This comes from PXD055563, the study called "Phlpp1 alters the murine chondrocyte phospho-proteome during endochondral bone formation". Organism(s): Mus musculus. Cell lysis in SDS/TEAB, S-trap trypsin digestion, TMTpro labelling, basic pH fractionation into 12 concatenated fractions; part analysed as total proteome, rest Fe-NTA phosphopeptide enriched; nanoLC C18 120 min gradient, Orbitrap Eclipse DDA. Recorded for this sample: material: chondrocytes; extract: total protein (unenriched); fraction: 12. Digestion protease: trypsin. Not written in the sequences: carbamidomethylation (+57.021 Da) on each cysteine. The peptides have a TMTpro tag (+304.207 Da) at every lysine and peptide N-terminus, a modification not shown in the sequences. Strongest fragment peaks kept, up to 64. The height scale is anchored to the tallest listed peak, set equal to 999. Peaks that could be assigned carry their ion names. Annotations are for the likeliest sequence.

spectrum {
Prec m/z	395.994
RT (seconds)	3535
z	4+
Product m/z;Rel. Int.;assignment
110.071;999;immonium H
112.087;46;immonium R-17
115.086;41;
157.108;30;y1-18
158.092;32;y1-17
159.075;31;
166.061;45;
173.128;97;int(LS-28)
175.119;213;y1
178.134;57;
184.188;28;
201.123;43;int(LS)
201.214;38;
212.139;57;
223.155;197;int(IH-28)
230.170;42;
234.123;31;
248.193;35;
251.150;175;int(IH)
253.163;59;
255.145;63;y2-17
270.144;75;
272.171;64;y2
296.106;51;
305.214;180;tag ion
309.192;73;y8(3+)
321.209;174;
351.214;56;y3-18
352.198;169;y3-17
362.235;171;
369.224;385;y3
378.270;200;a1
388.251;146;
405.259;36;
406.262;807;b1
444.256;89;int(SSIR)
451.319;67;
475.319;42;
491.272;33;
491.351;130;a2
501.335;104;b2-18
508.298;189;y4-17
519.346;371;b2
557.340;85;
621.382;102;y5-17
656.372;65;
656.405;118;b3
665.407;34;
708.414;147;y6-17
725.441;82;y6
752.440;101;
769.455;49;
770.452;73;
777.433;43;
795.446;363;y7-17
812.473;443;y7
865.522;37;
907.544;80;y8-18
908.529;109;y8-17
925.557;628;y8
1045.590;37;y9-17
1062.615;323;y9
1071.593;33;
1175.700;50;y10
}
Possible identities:
  TIHLSSIRPPR (99%)
Mods: only the fixed ones; Elemental formula: C64[13C]7H122N20[15N]2O18; Share of listed intensity explained: 80%; Bond coverage: 8 of 10; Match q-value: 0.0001; From protein: Staphylococcal nuclease domain-containing protein 1 (Snd1, Q78PY7); Residues: 367-377; Observed mass: 1579.947 Da